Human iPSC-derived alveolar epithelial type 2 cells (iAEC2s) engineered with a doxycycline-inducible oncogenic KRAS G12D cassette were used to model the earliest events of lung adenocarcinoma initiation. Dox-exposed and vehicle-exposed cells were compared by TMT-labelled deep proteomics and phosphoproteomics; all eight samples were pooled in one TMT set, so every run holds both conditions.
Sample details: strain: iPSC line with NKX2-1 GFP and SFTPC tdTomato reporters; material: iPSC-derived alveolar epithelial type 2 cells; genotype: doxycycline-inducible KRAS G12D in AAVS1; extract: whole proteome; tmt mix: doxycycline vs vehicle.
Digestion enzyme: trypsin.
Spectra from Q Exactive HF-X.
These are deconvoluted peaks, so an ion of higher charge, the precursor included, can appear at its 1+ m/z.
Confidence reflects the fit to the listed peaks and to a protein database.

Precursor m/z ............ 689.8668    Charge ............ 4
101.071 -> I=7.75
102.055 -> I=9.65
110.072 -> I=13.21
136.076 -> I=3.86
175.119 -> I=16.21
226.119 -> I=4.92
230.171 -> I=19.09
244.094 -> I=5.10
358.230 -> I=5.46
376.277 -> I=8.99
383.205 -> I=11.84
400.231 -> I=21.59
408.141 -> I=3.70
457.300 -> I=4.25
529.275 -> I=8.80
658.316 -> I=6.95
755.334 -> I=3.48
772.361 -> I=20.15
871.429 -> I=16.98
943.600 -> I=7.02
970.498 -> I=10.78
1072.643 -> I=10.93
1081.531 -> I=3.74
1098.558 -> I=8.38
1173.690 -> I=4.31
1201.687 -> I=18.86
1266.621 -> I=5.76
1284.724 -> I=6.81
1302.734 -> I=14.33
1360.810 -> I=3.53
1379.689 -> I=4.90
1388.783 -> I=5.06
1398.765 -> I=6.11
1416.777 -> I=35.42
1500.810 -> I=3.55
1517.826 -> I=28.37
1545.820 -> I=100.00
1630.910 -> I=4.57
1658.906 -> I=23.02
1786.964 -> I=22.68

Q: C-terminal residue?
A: The residue is arginine (R).

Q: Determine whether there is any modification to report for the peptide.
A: Yes. Mods: a TMT 6/10/11-plex tag on the N-terminus and a TMT 6/10/11-plex tag on K4.

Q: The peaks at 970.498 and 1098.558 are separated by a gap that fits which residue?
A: The interval measures 128.060 and matches glutamine (Q), residue mass 128.059.

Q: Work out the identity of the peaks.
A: 101.07: immonium Q, 102.06: immonium E, 175.12: y1, 226.12: internal-PQ, 230.17: intact tag, 244.09: internal-NE, 358.23: b1, 383.21: y3-NH3, 400.23: y3, 457.30: b2, 529.28: y4, 658.32: y5, 755.33: y6-NH3, 772.36: y6, 871.43: y7, 943.60: b4, 970.50: y8, 1072.64: b5, 1081.53: y9-NH3, 1098.56: y9, 1173.69: a6, 1201.69: b6, 1284.72: b7-H2O, 1302.73: b7, 1388.78: a8, 1398.77: b8-H2O, 1416.78: b8, 1517.83: a9, 1545.82: b9, 1630.91: a10, 1658.91: b10, 1786.96: b11

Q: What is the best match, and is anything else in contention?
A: (tmt)-QVEK(tmt)EETNEIQVVNEEPQR (confidence 99%)

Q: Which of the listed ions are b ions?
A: b1, b2, b4, b5, b6, b7, b8, b9, b10 and b11.

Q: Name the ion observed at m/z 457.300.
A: The annotation at m/z 457.300 is b2, which stands for the first 2 residues (QV), charge 1+.